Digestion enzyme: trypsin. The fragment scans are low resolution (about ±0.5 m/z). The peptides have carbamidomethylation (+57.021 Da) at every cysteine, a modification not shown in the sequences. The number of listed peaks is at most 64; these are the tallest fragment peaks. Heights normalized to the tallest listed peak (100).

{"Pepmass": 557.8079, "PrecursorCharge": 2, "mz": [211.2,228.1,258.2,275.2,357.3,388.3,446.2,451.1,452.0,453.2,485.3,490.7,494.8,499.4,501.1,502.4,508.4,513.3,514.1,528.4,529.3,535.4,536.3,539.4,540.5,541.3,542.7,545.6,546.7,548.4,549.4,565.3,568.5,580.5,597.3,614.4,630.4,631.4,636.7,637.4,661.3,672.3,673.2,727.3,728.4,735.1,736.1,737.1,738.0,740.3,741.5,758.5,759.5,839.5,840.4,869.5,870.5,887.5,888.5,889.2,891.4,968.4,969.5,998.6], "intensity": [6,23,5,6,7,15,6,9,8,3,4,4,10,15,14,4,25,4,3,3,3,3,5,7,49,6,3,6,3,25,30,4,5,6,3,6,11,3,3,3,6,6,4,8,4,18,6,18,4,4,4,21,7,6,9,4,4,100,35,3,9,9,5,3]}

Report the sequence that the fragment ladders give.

The precursor m/z of 557.8079 at charge 2+ translates to a neutral mass of 1113.601 Da.

y series, read from the C-terminus, beginning at water plus a proton (19.018):
y2 275.2: +256.2 = a mass that would fit K/Q + K/Q
y3 388.3: +113.1 = L/I
y4 501.1: +112.8 = L/I
y5 630.4: +129.3 = E
y6 758.5: +128.1 = K/Q
y7 887.5: +129.0 = E
From the last y ion up to MH+: 227.1 = a gap that fits A + R, or K/Q + V, or L/I + N (order open)

b ions read from the N-terminal end; the starting point is a proton (1.007):
b2 228.1: +227.1 = a gap that fits A + R, or K/Q + V, or L/I + N (order open)
b3 357.3: +129.2 = E
b4 485.3: +128.0 = K/Q
b5 614.4: +129.1 = E
b6 727.3: +112.9 = L/I
b7 840.4: +113.1 = L/I
b8 968.4: +128.0 = K/Q
MH+ - H2O - last b ion: 128.2 = K/Q

Partial sequence: <gap 227.1>E(K/Q)ELL(K/Q)(K/Q). Read L as L or I.

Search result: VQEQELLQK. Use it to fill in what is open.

227.1 Da is VQ, whose residues add up to 227.127.
Whole peptide: calculated 1113.603 Da, measured 1113.601.

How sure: 99%
Fragment matches: 211.2 b2-NH3, 228.1 b2, 258.2 y2-NH3, 275.2 y2, 357.3 b3, 388.3 y3, 485.3 b4, 499.4 y8-H2O^2+, 501.1 y4, 508.4 y8^2+, 597.3 b5-NH3, 614.4 b5, 630.4 y5, 631.4 y5 isotope, 727.3 b6, 728.4 b6 isotope, 758.5 y6, 759.5 y6 isotope, 840.4 b7, 869.5 y7-H2O, 870.5 y7-NH3, 887.5 y7, 888.5 y7 isotope, 968.4 b8, 969.5 b8 isotope, 998.6 y8-NH3